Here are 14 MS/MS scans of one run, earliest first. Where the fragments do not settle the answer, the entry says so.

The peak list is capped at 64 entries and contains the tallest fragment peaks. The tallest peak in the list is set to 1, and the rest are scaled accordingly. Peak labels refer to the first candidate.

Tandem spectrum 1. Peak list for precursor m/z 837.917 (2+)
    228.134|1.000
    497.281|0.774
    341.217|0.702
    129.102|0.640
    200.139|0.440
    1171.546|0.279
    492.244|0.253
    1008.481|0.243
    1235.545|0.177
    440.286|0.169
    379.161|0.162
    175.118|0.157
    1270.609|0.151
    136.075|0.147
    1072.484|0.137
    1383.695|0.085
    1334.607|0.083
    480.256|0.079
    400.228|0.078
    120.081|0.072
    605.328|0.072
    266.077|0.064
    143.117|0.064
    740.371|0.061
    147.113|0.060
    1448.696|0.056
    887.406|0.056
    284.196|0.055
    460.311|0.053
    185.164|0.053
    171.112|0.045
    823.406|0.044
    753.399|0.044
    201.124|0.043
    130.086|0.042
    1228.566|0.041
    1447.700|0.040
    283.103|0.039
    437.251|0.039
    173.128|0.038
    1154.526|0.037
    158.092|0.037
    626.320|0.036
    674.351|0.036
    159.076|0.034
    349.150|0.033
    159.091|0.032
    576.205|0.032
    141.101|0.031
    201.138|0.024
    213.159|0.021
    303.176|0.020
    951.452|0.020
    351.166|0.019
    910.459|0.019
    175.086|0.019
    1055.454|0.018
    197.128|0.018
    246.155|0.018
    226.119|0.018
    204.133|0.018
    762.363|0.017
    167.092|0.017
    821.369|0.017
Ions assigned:
a1 129.102
immonium Y 136.075
y1-NH3 158.092
y1 175.118
int LV-CO 185.164
a2 200.139
int LV 213.159
int PGA 226.119
b2 228.134
y2 246.155
int ALV 284.196
y3 303.176
b3 341.217
int YGQ 349.150
y4 400.228
b4 440.286
y5-NH3 480.256
y5 497.281
y6 626.320
y7 740.371
y8-CH4SO 823.406
y8 887.406
y10-CH4SO 1008.481
y10-NH3 1055.454
y10 1072.484
y11-CH4SO 1171.546
y11 1235.545
y12-CH4SO 1270.609
y12 1334.607
y13-CH4SO 1383.695
y13 1447.700
y13 iso1 1448.696
Likeliest peptide: [+57.0215]-VALVYGQM[+15.9949]NEPPGAR
Probability correct: 0.75

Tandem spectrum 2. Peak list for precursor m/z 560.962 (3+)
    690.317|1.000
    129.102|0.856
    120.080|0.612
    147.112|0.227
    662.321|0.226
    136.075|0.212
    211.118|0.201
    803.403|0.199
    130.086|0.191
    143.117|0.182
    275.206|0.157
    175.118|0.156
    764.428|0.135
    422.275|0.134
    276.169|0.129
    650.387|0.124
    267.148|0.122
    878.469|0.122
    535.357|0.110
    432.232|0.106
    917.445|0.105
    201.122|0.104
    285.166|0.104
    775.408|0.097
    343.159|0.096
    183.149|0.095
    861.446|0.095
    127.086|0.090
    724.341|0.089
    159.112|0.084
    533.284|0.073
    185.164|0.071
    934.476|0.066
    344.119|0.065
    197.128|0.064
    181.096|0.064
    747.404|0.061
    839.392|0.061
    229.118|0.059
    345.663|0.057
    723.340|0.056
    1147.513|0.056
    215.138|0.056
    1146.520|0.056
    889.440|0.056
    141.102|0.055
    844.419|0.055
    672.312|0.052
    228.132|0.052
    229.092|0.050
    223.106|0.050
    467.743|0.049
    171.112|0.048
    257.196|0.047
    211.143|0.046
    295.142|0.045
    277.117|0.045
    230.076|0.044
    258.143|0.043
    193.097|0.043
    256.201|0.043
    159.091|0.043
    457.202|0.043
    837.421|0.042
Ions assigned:
immonium F 120.080
y1-H2O 129.102
y1-NH3 130.086
y1 147.112
int DL-CO 201.122
int LN 228.132
int NN 229.092
int DL 229.118
int ND 230.076
y2-H2O 257.196
y2 275.206
int FK 276.169
int FE 277.117
b2 285.166
int NDL 343.159
int NND 344.119
b5(2+) 345.663
y3 422.275
b3 432.232
int LNND 457.202
y4 535.357
y5 650.387
a5 662.321
b5-H2O 672.312
b5 690.317
y6-NH3 747.404
y6 764.428
a6 775.408
b6 803.403
y7-NH3 861.446
y7 878.469
b7 917.445
b9 1146.520
Likeliest peptide: [+57.0215]-ARFEELNNDLFKK
Probability correct: 0.60
Alternatives: ARFE[+57.0215]ELNNDLFKK (0.05); ARFEE[+57.0215]LNNDLFKK (0.05)

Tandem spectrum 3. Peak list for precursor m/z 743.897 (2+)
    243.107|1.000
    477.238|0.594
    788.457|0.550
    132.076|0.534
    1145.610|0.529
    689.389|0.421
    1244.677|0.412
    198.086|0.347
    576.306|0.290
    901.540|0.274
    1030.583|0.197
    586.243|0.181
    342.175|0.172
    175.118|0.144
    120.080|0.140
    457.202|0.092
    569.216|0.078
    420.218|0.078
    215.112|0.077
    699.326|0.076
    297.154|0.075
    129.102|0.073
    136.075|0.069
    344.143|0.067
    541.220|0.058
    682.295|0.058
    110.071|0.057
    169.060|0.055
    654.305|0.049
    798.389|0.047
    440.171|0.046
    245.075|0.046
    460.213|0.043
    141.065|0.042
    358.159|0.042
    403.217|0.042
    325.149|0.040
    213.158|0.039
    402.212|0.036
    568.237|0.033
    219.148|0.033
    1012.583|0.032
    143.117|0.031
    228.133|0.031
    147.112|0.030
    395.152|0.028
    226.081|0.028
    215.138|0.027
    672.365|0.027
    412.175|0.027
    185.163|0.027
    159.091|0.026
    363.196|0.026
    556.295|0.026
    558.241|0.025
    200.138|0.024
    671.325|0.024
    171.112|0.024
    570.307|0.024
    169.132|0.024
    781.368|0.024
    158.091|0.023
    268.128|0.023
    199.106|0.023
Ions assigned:
y1-NH3 158.091
y1 175.118
int IV-CO 185.163
int QV-CO 200.138
int IV 213.158
a2 215.112
b2-NH3 226.081
int QV 228.133
b2 243.107
int DE 245.075
b3-NH3 325.149
b3 342.175
int VDE 344.143
int DEI 358.159
y3 363.196
y4 420.218
b4-NH3 440.171
b4 457.202
y5-NH3 460.213
y5 477.238
b5-H2O 568.237
b5-NH3 569.216
y6 576.306
b5 586.243
y7-NH3 672.365
b6-NH3 682.295
y7 689.389
b6 699.326
b7-NH3 781.368
y8 788.457
b7 798.389
y9 901.540
y10 1030.583
y11 1145.610
y12 1244.677
Likeliest peptide: [+57.0215]-GQVDEIVLVGGSTR
Probability correct: 0.30

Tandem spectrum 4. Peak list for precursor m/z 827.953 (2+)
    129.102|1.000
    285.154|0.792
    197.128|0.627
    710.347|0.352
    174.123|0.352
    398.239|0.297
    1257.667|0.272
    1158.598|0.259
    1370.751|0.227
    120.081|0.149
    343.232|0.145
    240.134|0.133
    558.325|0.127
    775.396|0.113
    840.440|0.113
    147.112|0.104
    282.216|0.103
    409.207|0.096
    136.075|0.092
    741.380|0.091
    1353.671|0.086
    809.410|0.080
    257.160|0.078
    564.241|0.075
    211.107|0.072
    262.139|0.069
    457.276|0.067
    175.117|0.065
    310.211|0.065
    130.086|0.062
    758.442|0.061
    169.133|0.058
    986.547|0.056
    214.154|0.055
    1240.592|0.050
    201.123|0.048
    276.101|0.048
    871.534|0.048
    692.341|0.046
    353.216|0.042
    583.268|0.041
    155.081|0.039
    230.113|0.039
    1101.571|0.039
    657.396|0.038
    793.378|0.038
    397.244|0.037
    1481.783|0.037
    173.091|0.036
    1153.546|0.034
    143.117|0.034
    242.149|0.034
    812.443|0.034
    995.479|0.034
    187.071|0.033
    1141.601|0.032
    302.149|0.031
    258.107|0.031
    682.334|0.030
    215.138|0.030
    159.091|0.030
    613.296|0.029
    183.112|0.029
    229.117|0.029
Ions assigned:
a1 129.102
y1-NH3 130.086
y1 147.112
int PV-CO 169.133
int TV-H2O 183.112
int PV 197.128
int TV 201.123
int QI-CO 214.154
int LT 215.138
int DL 229.117
int QI 242.149
a2 257.160
b2 285.154
y3 343.232
b3 398.239
y4 457.276
y5 558.325
y6 657.396
y7 758.442
y8 871.534
y9 986.547
y10 1101.571
y11 1158.598
y12 1257.667
y13 1370.751
y14-NH3 1481.783
Likeliest peptide: [+57.0215]-VQIVGDDLTVTNPVK
Probability correct: 0.75

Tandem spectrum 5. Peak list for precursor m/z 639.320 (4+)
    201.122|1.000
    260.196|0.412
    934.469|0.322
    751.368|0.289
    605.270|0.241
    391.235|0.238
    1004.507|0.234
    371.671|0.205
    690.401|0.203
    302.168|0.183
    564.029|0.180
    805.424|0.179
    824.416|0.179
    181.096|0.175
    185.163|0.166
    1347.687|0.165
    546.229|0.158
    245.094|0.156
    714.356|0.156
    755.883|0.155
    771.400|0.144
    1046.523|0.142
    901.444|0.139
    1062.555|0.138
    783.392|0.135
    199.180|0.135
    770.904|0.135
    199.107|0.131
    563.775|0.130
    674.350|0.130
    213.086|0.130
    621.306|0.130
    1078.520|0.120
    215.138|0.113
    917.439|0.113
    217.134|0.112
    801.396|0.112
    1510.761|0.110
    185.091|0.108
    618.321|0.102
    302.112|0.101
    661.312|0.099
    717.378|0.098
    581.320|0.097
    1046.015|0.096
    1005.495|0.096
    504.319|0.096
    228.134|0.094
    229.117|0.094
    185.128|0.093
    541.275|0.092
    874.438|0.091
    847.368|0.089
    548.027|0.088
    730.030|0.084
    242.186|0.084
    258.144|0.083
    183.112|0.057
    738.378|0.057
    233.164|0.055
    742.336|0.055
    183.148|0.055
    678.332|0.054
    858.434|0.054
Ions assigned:
int TP-H2O 181.096
b2-H2O 183.112
int TP 199.107
b2 201.122
int IT 215.138
int EV 229.117
y2-H2O 242.186
int PM[+15.9949] 245.094
int KE 258.144
y2 260.196
int DW 302.112
b3 302.168
y3 391.235
y4 504.319
y19(4+) 563.775
y19(4+) iso1 564.029
y9(2+) 581.320
int PM[+15.9949]GGFV 605.270
y11(2+) 674.350
y5 690.401
y19(3+) 751.368
y12(2+) 755.883
b15-H2O(2+) 801.396
y6 805.424
y13(2+) 824.416
y7-NH3 917.439
y7 934.469
y17(2+) 1004.507
y8 1062.555
y11 1347.687
y12 1510.761
Likeliest peptide: SITPM[+15.9949]GGFVHYGEVKEDWLMLK with an M+1 precursor
Probability correct: 0.90
Alternatives: SITP[+15.9949]MGGFVHYGEVKEDWLMLK with an M+1 precursor (0.05)
Elemental formula: C117H177N27O33S2
Share of listed intensity explained: 62%
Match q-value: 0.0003

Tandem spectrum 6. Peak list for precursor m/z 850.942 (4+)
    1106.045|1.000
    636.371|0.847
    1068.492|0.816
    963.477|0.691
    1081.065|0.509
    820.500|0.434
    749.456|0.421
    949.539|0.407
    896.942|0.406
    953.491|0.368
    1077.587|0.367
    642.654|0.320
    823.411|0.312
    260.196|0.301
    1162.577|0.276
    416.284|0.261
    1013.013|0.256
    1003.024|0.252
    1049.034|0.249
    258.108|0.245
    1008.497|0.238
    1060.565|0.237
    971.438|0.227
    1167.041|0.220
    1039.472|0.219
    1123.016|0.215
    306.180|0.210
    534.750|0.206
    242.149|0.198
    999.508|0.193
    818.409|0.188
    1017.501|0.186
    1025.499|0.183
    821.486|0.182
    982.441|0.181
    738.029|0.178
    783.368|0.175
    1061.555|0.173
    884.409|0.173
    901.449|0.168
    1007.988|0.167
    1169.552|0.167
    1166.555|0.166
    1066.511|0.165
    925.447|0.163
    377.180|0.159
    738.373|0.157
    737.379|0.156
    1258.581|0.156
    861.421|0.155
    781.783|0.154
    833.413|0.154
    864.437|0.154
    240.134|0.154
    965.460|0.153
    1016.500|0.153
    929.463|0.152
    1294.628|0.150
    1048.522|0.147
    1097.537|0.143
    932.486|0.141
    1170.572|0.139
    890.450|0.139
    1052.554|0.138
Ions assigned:
b3 240.134
int AIG 242.149
y2 260.196
b6(2+) 306.180
int GYGV 377.180
y4 416.284
y6 636.371
b19(3+) 642.654
y7 749.456
y8 820.500
y9 949.539
b19(2+) 963.477
b20(2+) 1013.013
b21(2+) 1048.522
y10-NH3 1060.565
y10 1077.587
b22-NH3(2+) 1097.537
b22(2+) 1106.045
b23(2+) 1162.577
Likeliest peptide: APADKKPVAFVFH[+57.0215]GGSGSDVADIQEAIGYGVIK
Probability correct: 0.15
Alternatives: APADKKPVAFVFHGGSGSD[+57.0215]VADIQEAIGYGVIK (0.10); APAD[+57.0215]KKPVAFVFHGGSGSDVADIQEAIGYGVIK (0.05)

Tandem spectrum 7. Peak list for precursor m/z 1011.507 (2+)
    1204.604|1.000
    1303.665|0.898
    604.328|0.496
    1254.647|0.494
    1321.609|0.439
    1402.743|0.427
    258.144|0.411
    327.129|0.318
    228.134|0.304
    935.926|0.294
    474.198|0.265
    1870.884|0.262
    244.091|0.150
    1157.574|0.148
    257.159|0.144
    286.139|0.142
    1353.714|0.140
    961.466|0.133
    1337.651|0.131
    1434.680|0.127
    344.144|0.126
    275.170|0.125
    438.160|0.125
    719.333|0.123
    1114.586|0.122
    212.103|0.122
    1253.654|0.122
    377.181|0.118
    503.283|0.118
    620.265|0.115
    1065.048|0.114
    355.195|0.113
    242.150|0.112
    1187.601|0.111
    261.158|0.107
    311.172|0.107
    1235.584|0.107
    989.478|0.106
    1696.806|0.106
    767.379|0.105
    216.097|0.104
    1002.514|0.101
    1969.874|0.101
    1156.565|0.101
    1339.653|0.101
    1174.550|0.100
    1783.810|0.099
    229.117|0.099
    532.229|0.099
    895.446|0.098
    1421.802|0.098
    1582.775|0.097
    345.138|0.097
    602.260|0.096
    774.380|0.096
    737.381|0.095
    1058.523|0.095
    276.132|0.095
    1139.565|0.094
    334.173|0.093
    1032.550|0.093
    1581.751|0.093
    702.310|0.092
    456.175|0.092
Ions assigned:
a3 216.097
int QV 228.134
int DL 229.117
b3 244.091
y2-H2O 258.144
int FQ 276.132
b4-H2O 327.129
int DDL 344.144
b4 345.138
int TFQ 377.181
b5-H2O 474.198
y4 503.283
b6-H2O 602.260
y5 604.328
b6 620.265
b7-NH3 702.310
b7 719.333
y9 1032.550
y11 1204.604
y12 1303.665
y13 1402.743
Likeliest peptide: N[+0.9840]GATFQVVGDDLTVTNIEK
Probability correct: 0.90
Elemental formula: C87H140N22O33
Share of listed intensity explained: 49%
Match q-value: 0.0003

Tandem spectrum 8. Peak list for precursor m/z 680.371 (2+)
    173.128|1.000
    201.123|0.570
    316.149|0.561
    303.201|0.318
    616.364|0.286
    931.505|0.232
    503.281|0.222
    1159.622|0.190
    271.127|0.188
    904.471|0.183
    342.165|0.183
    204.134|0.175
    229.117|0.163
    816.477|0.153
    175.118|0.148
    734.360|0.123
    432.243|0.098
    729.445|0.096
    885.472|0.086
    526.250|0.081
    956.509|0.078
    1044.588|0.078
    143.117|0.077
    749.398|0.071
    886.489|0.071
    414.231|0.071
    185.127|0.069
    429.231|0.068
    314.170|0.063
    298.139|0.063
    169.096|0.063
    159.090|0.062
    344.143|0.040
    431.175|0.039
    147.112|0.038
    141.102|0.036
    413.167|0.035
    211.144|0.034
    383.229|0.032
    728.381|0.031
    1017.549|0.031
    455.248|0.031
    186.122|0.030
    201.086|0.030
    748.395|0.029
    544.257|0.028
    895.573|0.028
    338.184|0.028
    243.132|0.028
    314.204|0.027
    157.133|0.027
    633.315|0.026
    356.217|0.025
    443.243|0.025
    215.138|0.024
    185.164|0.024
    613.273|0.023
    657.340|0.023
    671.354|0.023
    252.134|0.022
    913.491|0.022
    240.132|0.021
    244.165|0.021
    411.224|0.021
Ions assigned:
int IA-CO 157.133
a2 173.128
int IA 185.127
y1-H2O 186.122
int AE 201.086
b2 201.123
y1 204.134
int LD 229.117
b3-H2O 298.139
y2 303.201
int IAE 314.170
int SII 314.204
b3 316.149
int DLD 344.143
b4-H2O 411.224
y3-H2O 414.231
b4 429.231
int DLDS 431.175
y3 432.243
y4 503.281
b5-H2O 526.250
b5 544.257
y5 616.364
y6 729.445
y7 816.477
y8-H2O 913.491
y8 931.505
y9 1044.588
y10 1159.622
Likeliest peptide: SLDLDSIIAEVK[+57.0215]
Probability correct: 0.70

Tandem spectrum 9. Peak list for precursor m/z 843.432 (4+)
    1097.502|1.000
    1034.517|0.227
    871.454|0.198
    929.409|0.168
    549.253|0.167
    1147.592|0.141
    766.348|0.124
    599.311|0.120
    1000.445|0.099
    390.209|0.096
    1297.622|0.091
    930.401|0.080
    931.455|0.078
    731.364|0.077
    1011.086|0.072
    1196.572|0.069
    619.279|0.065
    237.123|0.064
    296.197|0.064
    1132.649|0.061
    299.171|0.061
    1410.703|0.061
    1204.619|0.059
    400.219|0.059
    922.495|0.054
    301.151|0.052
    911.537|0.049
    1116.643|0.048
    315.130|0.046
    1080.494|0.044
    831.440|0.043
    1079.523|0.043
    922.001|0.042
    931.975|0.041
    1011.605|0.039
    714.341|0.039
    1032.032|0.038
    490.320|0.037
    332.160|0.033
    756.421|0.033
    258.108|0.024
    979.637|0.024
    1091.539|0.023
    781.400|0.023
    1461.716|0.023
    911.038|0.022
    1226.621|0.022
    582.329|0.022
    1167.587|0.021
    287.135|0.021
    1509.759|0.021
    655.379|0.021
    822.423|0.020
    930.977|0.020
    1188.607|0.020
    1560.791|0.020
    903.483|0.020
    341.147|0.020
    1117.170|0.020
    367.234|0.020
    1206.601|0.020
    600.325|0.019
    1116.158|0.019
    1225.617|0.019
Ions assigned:
int QE 258.108
int LGQ 299.171
int TQA 301.151
int GQE 315.130
int PAY 332.160
y3 390.209
int VTQA 400.219
y9(2+) 549.253
y5 619.279
b6 655.379
b13(2+) 731.364
b7 756.421
y6 766.348
b15-H2O(2+) 822.423
b8 871.454
y7 929.409
b17(2+) 930.977
y8 1000.445
b9 1034.517
y9 1097.502
b10 1147.592
y10 1196.572
b11 1204.619
y11 1297.622
y12 1410.703
b13 1461.716
y13 1509.759
b14 1560.791
Likeliest peptide: KLINDATDYLGQEVTQAVITVPAYFNDSQR with an M+1 precursor
Probability correct: 0.99
Elemental formula: C149H233N39O50
Share of listed intensity explained: 69%
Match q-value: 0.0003

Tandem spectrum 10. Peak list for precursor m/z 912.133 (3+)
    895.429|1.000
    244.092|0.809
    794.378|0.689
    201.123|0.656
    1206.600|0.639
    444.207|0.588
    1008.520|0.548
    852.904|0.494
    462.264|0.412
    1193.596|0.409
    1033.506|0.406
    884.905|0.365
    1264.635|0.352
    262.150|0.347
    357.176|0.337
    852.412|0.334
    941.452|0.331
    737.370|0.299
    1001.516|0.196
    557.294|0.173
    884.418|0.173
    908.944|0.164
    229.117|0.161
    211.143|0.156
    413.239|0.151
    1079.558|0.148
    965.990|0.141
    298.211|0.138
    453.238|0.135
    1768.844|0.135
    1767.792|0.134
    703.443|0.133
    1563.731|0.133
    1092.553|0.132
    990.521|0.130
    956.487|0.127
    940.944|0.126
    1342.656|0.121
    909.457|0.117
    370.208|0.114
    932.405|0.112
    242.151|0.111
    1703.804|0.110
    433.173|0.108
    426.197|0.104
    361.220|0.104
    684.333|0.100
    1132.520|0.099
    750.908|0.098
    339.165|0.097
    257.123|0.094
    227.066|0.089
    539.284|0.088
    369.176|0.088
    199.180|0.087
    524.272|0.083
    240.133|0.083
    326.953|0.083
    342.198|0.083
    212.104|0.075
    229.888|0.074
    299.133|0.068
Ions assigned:
b2 201.123
y2 262.150
int IIA 298.211
int LQD 357.176
y3 361.220
int DIIA 413.239
b4-H2O 426.197
int LGM[+15.9949]D 433.173
b4 444.207
y4 462.264
b5-H2O 539.284
b5 557.294
y6 703.443
y15(2+) 884.418
y16-CH4SO(2+) 908.944
y16(2+) 940.944
y8 990.521
y10 1206.600
y13 1563.731
y15-CH4SO 1703.804
y15 1767.792
Likeliest peptide: SLQDIIAILGM[+15.9949]DELSED[+57.0215]DKLTVSR
Probability correct: 0.35
Alternatives: SLQDIIAILGM[+15.9949]DELSEDD[+57.0215]KLTVSR (0.35)

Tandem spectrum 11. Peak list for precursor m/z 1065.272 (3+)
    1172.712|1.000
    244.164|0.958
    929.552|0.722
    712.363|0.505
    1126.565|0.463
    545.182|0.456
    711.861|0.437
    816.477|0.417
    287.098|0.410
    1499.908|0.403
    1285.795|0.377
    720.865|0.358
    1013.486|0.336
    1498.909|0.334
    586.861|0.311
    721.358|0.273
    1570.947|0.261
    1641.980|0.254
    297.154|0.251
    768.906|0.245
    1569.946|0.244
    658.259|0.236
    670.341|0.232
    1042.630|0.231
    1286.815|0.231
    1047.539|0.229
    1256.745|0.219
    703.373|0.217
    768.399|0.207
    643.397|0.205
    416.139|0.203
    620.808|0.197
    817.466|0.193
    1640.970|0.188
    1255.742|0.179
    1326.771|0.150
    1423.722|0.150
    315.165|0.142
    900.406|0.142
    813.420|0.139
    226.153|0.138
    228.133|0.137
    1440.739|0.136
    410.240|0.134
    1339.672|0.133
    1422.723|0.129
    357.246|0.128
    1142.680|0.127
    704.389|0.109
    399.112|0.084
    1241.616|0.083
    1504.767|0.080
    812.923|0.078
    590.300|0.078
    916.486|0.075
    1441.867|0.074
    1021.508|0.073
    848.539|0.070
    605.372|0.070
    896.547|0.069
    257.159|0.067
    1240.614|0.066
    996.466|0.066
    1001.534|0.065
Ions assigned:
y2-H2O 226.153
int LN 228.133
y2 244.164
int NVT-H2O 297.154
int NVT 315.165
y3 357.246
y10(2+) 586.861
int PNIH[+57.0215]A 590.300
b11(2+) 620.808
y11(2+) 643.397
b12(2+) 670.341
b13-H2O(2+) 711.861
b13-NH3(2+) 712.363
b13(2+) 720.865
b14-H2O(2+) 768.399
b14-NH3(2+) 768.906
b15(2+) 812.923
b15(2+) iso1 813.420
y7 848.539
b10 1126.565
y10 1172.712
b11 1240.614
b11 iso1 1241.616
y11 1285.795
b12 1339.672
b13-H2O 1422.723
b13-NH3 1423.722
b13 1440.739
y13 1441.867
y14 1498.909
y14 iso1 1499.908
y15 1569.946
y15 iso1 1570.947
y16 1640.970
y16 iso1 1641.980
Likeliest peptide: NDEELNKLLGNVTIAAGGVLPNIH[+57.0215]AILLPK
Probability correct: 0.35

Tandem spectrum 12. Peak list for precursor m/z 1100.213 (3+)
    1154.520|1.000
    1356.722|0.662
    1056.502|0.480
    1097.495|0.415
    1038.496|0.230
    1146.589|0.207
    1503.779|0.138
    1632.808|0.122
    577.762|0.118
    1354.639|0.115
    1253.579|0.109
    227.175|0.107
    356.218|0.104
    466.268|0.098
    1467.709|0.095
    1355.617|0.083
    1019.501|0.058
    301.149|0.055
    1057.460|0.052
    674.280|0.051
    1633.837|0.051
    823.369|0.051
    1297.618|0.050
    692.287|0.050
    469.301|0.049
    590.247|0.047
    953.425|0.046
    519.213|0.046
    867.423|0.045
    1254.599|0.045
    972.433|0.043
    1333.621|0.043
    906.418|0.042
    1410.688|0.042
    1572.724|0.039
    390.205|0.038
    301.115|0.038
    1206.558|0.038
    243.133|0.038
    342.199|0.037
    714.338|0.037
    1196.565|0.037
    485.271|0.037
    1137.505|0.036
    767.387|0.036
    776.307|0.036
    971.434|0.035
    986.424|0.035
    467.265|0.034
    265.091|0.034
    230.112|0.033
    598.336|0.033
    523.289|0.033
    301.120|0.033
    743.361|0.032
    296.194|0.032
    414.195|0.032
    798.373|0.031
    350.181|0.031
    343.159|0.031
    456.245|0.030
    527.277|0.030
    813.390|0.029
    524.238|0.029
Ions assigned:
b2 227.175
int NDA 301.115
int TQA 301.149
int IND 343.159
y3 390.205
int INDA 414.195
b4 456.245
b5 527.277
y9(2+) 577.762
b7 743.361
y6 823.369
b8 906.418
y7 986.424
b9 1019.501
y8 1057.460
y9-NH3 1137.505
y9 1154.520
y10 1253.579
b12 1333.621
y11 1354.639
y12 1467.709
Likeliest peptide: LINDATDYLGQEVTQAVITVPAYFND[+57.0215]SQR
Probability correct: 0.70

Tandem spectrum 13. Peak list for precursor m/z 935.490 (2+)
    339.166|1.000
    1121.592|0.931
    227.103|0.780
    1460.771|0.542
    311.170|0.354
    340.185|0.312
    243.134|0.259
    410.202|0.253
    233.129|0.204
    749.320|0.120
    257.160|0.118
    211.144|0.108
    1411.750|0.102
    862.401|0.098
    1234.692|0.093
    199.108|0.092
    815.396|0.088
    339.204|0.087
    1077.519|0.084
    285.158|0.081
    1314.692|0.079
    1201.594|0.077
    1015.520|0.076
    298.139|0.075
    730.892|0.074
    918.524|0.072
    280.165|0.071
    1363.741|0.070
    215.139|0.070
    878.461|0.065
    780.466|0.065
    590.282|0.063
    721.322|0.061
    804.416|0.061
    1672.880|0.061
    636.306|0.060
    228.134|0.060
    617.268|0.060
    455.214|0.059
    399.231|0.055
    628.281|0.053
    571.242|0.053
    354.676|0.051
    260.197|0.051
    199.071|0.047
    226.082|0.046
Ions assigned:
int PE-CO 199.108
int IP 211.144
int EI-CO 215.139
b3 226.082
int PE 227.103
int EI 243.134
y2 260.197
int APE 298.139
a4 311.170
b4 339.166
int GLAP 339.204
int PEI 340.185
b5 410.202
int IPED 455.214
b7 636.306
y12(2+) 730.892
int PEDLYM 749.320
y6 780.466
y7-NH3 878.461
y9 1121.592
y10 1234.692
y11 1363.741
y12 1460.771
Likeliest peptide: AN[-17.0265]GLAPEIPEDLYMLIK
Probability correct: 0.70

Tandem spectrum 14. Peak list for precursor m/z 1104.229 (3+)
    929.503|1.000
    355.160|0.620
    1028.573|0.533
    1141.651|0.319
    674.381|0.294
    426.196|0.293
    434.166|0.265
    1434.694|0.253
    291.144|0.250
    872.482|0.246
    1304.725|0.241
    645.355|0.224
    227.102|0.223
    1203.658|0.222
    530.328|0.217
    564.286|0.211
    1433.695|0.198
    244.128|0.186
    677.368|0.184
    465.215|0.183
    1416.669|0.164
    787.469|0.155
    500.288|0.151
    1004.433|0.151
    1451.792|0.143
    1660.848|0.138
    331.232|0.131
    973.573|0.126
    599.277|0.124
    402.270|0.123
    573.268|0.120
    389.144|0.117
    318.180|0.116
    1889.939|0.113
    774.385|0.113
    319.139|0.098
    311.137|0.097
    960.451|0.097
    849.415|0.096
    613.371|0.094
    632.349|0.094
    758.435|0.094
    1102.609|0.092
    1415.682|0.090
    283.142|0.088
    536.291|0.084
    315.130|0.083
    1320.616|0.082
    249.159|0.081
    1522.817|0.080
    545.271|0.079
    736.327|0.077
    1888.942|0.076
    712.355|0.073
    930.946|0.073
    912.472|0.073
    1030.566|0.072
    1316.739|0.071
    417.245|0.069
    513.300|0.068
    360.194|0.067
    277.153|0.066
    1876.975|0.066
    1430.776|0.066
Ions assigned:
int PE 227.102
int YL-CO 249.159
int YL 277.153
int FY-CO 283.142
int FY 311.137
int DQA 315.130
b3 318.180
y3 331.232
int PEQ 355.160
int LM[+15.9949]V 360.194
y4 402.270
int PEQA 426.196
b4 465.215
b5-CH4SO 500.288
y5-NH3 513.300
y5 530.328
a5 536.291
b5 564.286
int PEQAF 573.268
b6-CH4SO 613.371
y6 645.355
b6 677.368
int PEQAFY 736.327
y7 758.435
b7-NH3 774.385
y8 872.482
y9-NH3 912.472
y9 929.503
b9-NH3 960.451
y10 1028.573
y11 1141.651
y12 1304.725
b12 1320.616
b13-H2O 1415.682
b13-NH3 1416.669
b13 1433.695
b13 iso1 1434.694
y13 1451.792
y14 1522.817
y17 1876.975
Likeliest peptide: GFLM[+15.9949]VLNGELDDLPEQAFYLVGNIDQAIAK with an M+1 precursor
Probability correct: 0.98
Elemental formula: C150H233N35O47S
Share of listed intensity explained: 70%
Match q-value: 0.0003

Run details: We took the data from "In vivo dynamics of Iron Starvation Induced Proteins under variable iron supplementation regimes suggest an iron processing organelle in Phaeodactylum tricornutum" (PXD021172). Source organism: Phaeodactylum tricornutum. Experimental condition: material: cells. Proteins were proteolysed with trypsin. Acquired on Q Exactive Plus.